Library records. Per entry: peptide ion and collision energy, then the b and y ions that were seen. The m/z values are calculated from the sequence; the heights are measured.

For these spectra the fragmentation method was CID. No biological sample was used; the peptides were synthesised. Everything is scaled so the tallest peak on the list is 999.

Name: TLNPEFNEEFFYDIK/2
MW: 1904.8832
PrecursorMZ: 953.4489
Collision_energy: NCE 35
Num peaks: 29
329.18 30 b3
375.22 44 y3
426.23 9 b4
481.24 1 y7^2+
538.29 81 y4
555.28 18 b5
676.31 2 y10^2+
685.36 117 y5
702.35 39 b6
740.84 8 y11^2+
789.36 678 y12^2+
816.39 12 b7
832.42 91 y6
846.38 999 y13^2+
902.93 12 y14^2+
945.43 4 b8
961.47 43 y7
1074.47 27 b9
1090.51 58 y8
1204.55 196 y9
1221.54 30 b10
1351.62 168 y10
1368.61 37 b11
1480.66 26 y11
1531.67 27 b12
1577.72 564 y12
1646.70 38 b13
1691.76 46 y13
1759.79 16 b14

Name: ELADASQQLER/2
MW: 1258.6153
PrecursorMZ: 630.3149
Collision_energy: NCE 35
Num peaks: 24
243.13 85 b2
304.16 358 y2
314.17 47 b3
337.19 5 y5^2+
380.70 9 y6^2+
416.22 34 y7^2+
417.25 365 y3
429.20 70 b4
473.73 102 y8^2+
500.24 267 b5
509.25 348 y9^2+
545.30 440 y4
565.79 29 y10^2+
587.27 88 b6
673.36 396 y5
715.33 63 b7
760.39 999 y6
831.43 379 y7
843.38 76 b8
946.46 346 y8
956.47 124 b9
1017.50 325 y9
1085.51 111 b10
1130.58 5 y10

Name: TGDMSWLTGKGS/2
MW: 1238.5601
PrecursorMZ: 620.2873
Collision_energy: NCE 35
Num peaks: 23
274.10 464 b3
291.17 134 y3
348.19 610 y4
405.14 141 b4
418.22 14 y8^2+
449.24 999 y5
483.74 14 y9^2+
492.18 242 b5
539.26 91 b10^2+
541.25 70 y10^2+
562.32 812 y6
567.77 539 b11^2+
678.26 267 b6
748.40 710 y7
791.34 493 b7
835.43 647 y8
892.39 328 b8
949.41 115 b9
966.47 222 y9
1077.50 330 b10
1081.50 127 y10
1134.52 43 b11
1138.52 32 y11

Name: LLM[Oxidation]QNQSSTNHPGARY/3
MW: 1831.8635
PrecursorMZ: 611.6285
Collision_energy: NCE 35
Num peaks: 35
205.11 1 y3^2+
227.18 61 b2
282.15 14 y5^2+
338.18 8 y2
350.68 8 y6^2+
374.21 40 b3
407.70 16 y7^2+
409.22 6 y3
458.23 52 y8^2+
466.24 18 y4
501.74 83 y9^2+
502.27 83 b4
545.26 102 y10^2+
563.29 146 y5
616.31 2 b5
635.80 26 b11^2+
666.31 119 y12^2+
700.35 15 y6
712.83 12 b13^2+
730.34 398 y13^2+
744.37 21 b6
748.35 5 b14^2+
803.85 999 y14^2+
814.40 17 y7
831.40 10 b7
860.40 46 y15^2+
915.44 8 y8
918.43 5 b8
1002.48 4 y9
1019.48 4 b9
1089.51 6 y10
1133.53 3 b10
1217.57 1 y11
1270.58 2 b11
1331.61 1 y12

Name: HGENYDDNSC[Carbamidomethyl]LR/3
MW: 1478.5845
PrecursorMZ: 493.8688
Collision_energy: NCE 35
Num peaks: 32
175.12 229 y1
195.09 28 b2
268.14 136 y4^2+
288.20 317 y2
301.12 316 b5^2+
324.13 45 b3
325.16 244 y5^2+
358.64 945 b6^2+
382.67 377 y6^2+
416.15 453 b7^2+
438.17 877 b4
440.18 293 y7^2+
448.23 763 y3
473.17 469 b8^2+
516.69 780 b9^2+
521.72 38 y8^2+
535.27 745 y4
578.74 52 y9^2+
596.70 87 b10^2+
601.24 999 b5
643.26 4 y10^2+
649.31 388 y5
653.24 417 b11^2+
671.77 22 y11^2+
716.26 601 b6
764.34 422 y6
831.29 332 b7
879.36 151 y7
945.33 139 b8
1032.37 23 b9
1156.47 2 y9
1192.40 14 b10

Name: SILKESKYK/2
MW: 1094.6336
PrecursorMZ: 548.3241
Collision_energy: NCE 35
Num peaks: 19
201.12 350 b2
263.16 33 y4^2+
310.18 308 y2
314.21 97 b3
391.72 94 y6^2+
393.74 17 b7^2+
438.27 130 y3
442.30 247 b4
448.27 999 y7^2+
475.27 217 b8^2+
504.81 237 y8^2+
525.30 659 y4
571.34 207 b5
654.35 922 y5
658.38 128 b6
782.44 638 y6
786.47 336 b7
895.52 694 y7
949.54 565 b8

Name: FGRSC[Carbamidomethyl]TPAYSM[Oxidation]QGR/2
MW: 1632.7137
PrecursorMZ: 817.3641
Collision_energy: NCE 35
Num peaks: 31
232.14 74 y2
360.20 117 y3
361.20 392 b3
403.68 37 b7^2+
414.69 25 y7^2+
448.23 232 b4
463.21 41 y8^2+
513.74 146 y9^2+
520.73 29 b9^2+
564.25 87 b10^2+
593.75 46 y10^2+
594.27 217 y5
608.26 217 b5
637.27 159 y11^2+
701.80 127 b12^2+
709.31 767 b6
715.32 296 y12^2+
730.31 210 b13^2+
743.83 91 y13^2+
757.33 602 y6
828.37 20 y7
877.40 349 b8
925.42 999 y8
1026.47 292 y9
1040.46 579 b9
1127.49 186 b10
1186.50 108 y10
1273.53 675 y11
1274.53 407 b11
1402.59 51 b12
1459.61 124 b13

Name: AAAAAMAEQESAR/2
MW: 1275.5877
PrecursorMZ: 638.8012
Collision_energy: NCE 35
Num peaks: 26
214.12 75 b3
246.16 182 y2
285.16 175 b4
333.19 296 y3
356.19 296 b5
360.17 1 y6^2+
461.21 17 y8^2+
462.23 338 y4
487.23 512 b6
496.73 30 y9^2+
532.25 98 y10^2+
558.27 469 b7
567.76 251 y11^2+
590.29 363 y5
603.28 16 y12^2+
687.31 246 b8
719.33 713 y6
790.37 999 y7
815.37 226 b9
921.41 755 y8
944.41 298 b10
992.45 393 y9
1031.45 266 b11
1063.48 82 y10
1102.48 70 b12
1134.52 22 y11

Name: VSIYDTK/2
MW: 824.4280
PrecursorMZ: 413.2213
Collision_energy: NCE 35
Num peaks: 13
147.11 9 y1
187.11 284 b2
248.16 355 y2
263.63 1 y4^2+
300.19 21 b3
320.17 89 y5^2+
363.19 45 y3
463.26 17 b4
526.25 394 y4
578.28 255 b5
639.33 999 y5
679.33 6 b6
726.37 391 y6

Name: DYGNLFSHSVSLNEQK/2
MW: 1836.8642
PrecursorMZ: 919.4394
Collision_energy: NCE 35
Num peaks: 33
275.17 71 y2
404.21 51 y3
450.16 41 b4
511.22 11 b9^2+
518.26 350 y4
563.25 227 b5
564.79 104 y10^2+
631.34 172 y5
638.32 70 y11^2+
694.86 195 y12^2+
710.31 157 b6
718.37 504 y6
751.88 70 y13^2+
780.39 420 y14^2+
782.36 83 b14^2+
797.35 100 b7
817.44 179 y7
846.39 55 b15^2+
861.93 999 y15^2+
904.47 609 y8
934.41 176 b8
1021.44 178 b9
1041.53 333 y9
1120.51 380 b10
1128.56 698 y10
1207.54 120 b11
1275.63 471 y11
1320.62 258 b12
1388.72 69 y12
1434.66 196 b13
1559.78 11 y14
1563.71 340 b14
1691.77 141 b15

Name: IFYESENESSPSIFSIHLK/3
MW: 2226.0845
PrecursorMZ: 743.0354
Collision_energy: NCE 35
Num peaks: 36
260.20 4 y2
261.16 50 b2
397.26 8 y3
424.22 30 b3
429.27 3 y7^2+
510.34 7 y4
521.31 68 y9^2+
553.27 35 b4
564.82 18 y10^2+
597.37 18 y5
608.34 24 y11^2+
640.30 11 b5
672.86 13 y12^2+
729.88 39 y13^2+
744.44 1 y6
769.34 9 b6
794.40 50 y14^2+
837.92 234 y15^2+
857.52 10 y7
883.38 7 b7
902.44 185 y16^2+
944.56 4 y8
983.97 999 y17^2+
984.45 999 b17^2+
1012.43 9 b8
1041.00 13 b18^2+
1041.61 26 y9
1057.51 96 y18^2+
1099.46 4 b9
1128.64 5 y10
1186.49 9 b10
1215.67 10 y11
1344.72 2 y12
1370.57 5 b12
1458.76 1 y13
1483.66 1 b13